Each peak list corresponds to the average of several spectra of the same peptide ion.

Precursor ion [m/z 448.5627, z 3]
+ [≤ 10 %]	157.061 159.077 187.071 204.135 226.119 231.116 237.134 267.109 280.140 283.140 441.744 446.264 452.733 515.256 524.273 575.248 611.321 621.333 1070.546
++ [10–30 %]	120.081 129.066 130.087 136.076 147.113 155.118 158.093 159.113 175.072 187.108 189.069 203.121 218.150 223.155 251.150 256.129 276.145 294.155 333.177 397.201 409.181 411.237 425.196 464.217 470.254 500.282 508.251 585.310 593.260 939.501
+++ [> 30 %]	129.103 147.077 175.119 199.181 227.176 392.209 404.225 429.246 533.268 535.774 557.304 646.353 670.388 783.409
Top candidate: SSVMGVHIESAAR
Confidence in the match: firm, 99%
Modified residues: none
Formula: C55H94N18O19S
Intensity explained: 55%
Protein: L(+)-tartrate dehydratase subunit alpha (ttdA, P05847)
Position in protein: 252-264
Assignments:
147.077	a2
157.061	b2-H2O
158.093	y1-NH3
159.077	internal SA
159.113	internal SV-CO
175.072	b2
175.119	y1
187.108	internal SV
189.069	internal MG
203.121	internal VM-CO
223.155	internal HI-CO
231.116	internal VM
237.134	internal VH
251.150	internal HI
256.129	b3-H2O
294.155	internal GVH
392.209	y7²⁺
397.201	b8-H2O²⁺
404.225	y4
425.196	internal MGVH
441.744	y8²⁺
470.254	y9²⁺
515.256	y5-H2O
533.268	y5
535.774	y10²⁺
585.310	y11²⁺
646.353	y6
783.409	y7
939.501	y9
1070.546	y10

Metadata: Source species: Escherichia coli. Fragmentation: HCD.